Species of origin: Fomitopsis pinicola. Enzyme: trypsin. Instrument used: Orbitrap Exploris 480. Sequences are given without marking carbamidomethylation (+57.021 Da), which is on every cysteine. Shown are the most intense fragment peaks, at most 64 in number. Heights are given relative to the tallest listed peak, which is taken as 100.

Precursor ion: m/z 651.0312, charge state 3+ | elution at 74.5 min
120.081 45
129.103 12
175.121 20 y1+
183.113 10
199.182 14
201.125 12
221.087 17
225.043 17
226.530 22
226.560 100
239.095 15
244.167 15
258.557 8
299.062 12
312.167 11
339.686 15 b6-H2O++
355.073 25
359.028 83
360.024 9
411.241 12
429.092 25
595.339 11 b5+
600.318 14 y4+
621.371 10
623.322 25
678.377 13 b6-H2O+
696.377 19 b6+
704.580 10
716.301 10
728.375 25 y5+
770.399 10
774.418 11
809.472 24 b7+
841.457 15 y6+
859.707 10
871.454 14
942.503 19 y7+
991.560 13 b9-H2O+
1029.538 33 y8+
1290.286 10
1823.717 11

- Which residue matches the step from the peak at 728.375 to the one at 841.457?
  Peak-to-peak difference 113.082; matches leucine or isoleucine (L/I), residue mass 113.084.

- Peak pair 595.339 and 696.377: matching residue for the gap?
  The spacing comes out at 101.038. That corresponds to threonine (T), residue mass 101.048.

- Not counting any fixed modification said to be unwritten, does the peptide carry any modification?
  No, nothing to report.

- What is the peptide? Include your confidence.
  RPQNVTILSTLQYVYR, 0.99

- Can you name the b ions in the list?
  b5, b6 and b7.

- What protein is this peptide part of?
  Mitochondrial carrier (FOMPIDRAFT_1022082, S8EKP4, Fomitopsis schrenkii), residues 247 to 262.

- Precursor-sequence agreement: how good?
  The computed m/z is 651.0302; the error is therefore +1.6 ppm.